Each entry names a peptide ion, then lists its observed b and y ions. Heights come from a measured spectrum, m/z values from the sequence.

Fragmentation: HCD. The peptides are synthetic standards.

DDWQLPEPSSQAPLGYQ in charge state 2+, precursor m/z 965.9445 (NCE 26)
(147.076;480) y1
(231.061;30) b2
(310.140;170) y2
(367.161;90) y3
(417.140;300) b3
(480.245;20) y4
(545.199;670) b4
(577.298;1000) y5
(648.335;270) y6
(658.283;790) b5
(755.336;40) b6
(776.394;50) y7
(863.426;50) y8
(884.378;130) b7
(1047.510;630) y10
(1068.463;40) b9
(1176.553;30) y11
(1273.606;690) y12
(1354.591;90) b12
(1386.690;100) y13

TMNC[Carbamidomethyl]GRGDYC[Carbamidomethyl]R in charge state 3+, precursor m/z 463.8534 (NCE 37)
(175.119;270) y1
(233.095;50) b2
(335.150;90) y2
(413.685;20) y6++
(442.196;140) y7++
(498.213;390) y3
(522.211;240) y8++
(579.232;1000) y9++
(613.240;30) y4
(644.753;330) y10++
(670.261;230) y5
(892.340;20) b8

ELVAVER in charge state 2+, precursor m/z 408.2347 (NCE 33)
(175.119;400) y1
(243.134;120) b2
(304.162;170) y2
(403.230;330) y3
(474.267;1000) y4
(573.336;590) y5
(686.420;20) y6

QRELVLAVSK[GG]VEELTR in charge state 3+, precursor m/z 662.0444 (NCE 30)
(175.119;150) y1
(276.167;110) y2
(370.227;150) b6++
(389.251;140) y3
(405.745;170) b7++
(414.210;40) b3
(455.279;60) b8++
(494.775;160) y7++
(518.293;250) y4
(527.294;110) b4
(538.291;480) y8++
(587.825;120) y9++
(619.864;40) b10++
(626.362;400) b5
(647.336;850) y5
(669.399;40) b11++
(739.446;340) b6
(746.404;1000) y6
(810.483;780) b7
(909.552;510) b8
(988.542;250) y7
(996.584;220) b9
(1075.574;570) y8
(1174.643;140) y9
(1245.680;50) y10

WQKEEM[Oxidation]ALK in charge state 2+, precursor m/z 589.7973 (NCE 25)
(147.113;186) y1
(260.197;41) y2
(315.145;536) b2
(331.234;41) y3
(424.684;10) b6++
(432.728;113) y7++
(443.240;21) b3
(460.203;62) b7++
(478.269;52) y4
(496.758;124) y8++
(516.745;41) b8++
(572.283;381) b4
(607.312;82) y5
(701.325;41) b5
(736.355;361) y6
(848.361;10) b6
(864.450;1000) y7
(919.398;52) b7
(992.508;103) y8
(1032.482;134) b8

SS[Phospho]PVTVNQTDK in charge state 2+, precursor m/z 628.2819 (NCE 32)
(147.113;90) y1
(255.038;50) b2
(262.140;80) y2
(363.187;110) y3
(491.246;60) y4
(501.267;150) y9++
(605.289;340) y5
(704.357;310) y6
(805.405;1000) y7
(904.473;390) y8
(1001.526;110) y9

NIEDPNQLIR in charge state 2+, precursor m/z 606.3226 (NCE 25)
(175.119;50) y1
(228.134;490) b2
(288.203;50) y2
(357.177;140) b3
(370.724;70) y6++
(401.287;50) y3
(428.238;20) y7++
(472.204;100) b4
(492.759;30) y8++
(529.346;20) y4
(549.301;50) y9++
(643.389;20) y5
(740.441;590) y6
(811.358;10) b7
(855.468;410) y7
(924.442;10) b8
(984.511;1000) y8

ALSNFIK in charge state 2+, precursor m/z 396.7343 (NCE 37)
(147.113;850) y1
(185.128;390) b2
(260.197;840) y2
(261.158;90) y4++
(272.160;10) b3
(407.265;420) y3
(521.308;150) y4
(533.272;20) b5
(608.340;1000) y5
(721.424;70) y6

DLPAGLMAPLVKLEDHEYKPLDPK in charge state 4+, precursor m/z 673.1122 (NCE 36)
(147.113;130) y1
(229.118;170) b2
(244.166;1000) y2
(326.171;90) b3
(359.193;20) y3
(563.798;20) y9++
(569.329;60) y5
(641.019;20) y16+++
(697.424;10) y6
(708.378;10) y18+++
(740.057;130) b20+++
(742.375;20) y12++
(765.080;20) y20+++
(788.759;20) y21+++
(806.422;30) y13++
(821.110;30) y22+++
(855.957;20) y14++
(860.488;20) y7
(961.025;60) y16++
(996.544;30) y17++
(1061.056;30) b19++
(1062.064;40) y18++
(1109.583;20) b20++
(1147.117;10) y20++

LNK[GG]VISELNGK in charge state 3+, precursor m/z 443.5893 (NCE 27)
(147.113;40) y1
(204.134;80) y2
(228.134;90) b2
(235.640;50) b3++
(285.174;30) b4++
(318.177;150) y3
(324.172;30) y6++
(380.714;20) y7++
(431.261;250) y4
(470.272;160) b3
(551.317;70) y9++
(560.304;170) y5
(569.341;500) b4
(608.338;30) y10++
(647.336;1000) y6
(682.425;40) b5
(760.420;270) y7
(859.488;50) y8

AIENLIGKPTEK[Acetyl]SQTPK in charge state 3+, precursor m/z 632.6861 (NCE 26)
(185.128;260) b2
(244.166;70) y2
(314.171;80) b3
(345.213;20) y3
(365.708;20) y6++
(428.214;100) b4
(529.280;220) y9++
(541.298;170) b5
(560.304;50) y5
(593.327;90) y10++
(621.838;850) y11++
(654.382;40) b6
(678.380;1000) y12++
(730.409;40) y6
(734.922;270) y13++
(791.944;530) y14++
(856.465;960) y15++
(859.452;20) y7
(913.007;10) y16++
(960.500;20) y8
(1057.552;310) y9
(1242.669;40) y11

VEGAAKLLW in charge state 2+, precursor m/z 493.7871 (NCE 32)
(205.097;521) y1
(229.118;1000) b2
(286.140;208) b3
(318.181;125) y2
(357.177;42) b4
(428.214;42) b5
(431.265;21) y3
(556.309;62) b6
(559.360;188) y4
(630.397;208) y5
(669.393;208) b7
(701.434;62) y6
(758.456;812) y7
(782.477;167) b8
(887.499;292) y8

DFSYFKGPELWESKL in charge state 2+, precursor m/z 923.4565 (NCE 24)
(132.102;40) y1
(260.197;460) y2
(263.103;240) b2
(347.229;870) y3
(350.135;420) b3
(476.271;400) y4
(513.198;290) b4
(592.785;40) b10++
(593.827;60) y10++
(660.266;420) b5
(662.351;410) y5
(667.361;170) y11++
(685.824;50) b11++
(748.893;340) y12++
(750.346;80) b12++
(775.435;200) y6
(788.361;100) b6
(792.409;580) y13++
(793.862;90) b13++
(845.383;240) b7
(857.909;280) b14++
(865.943;910) y14++
(1001.530;260) y8
(1058.552;1000) y9
(1071.478;160) b9
(1184.562;270) b10
(1186.647;390) y10
(1333.715;190) y11
(1370.642;150) b11
(1499.684;70) b12

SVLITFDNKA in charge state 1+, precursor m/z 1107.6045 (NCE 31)
(187.108;320) b2
(218.150;130) y2
(300.192;1000) b3
(332.193;250) y3
(413.276;210) b4
(447.220;230) y4
(514.324;210) b5
(594.288;310) y5
(695.336;410) y6
(808.420;120) y7
(921.504;180) y8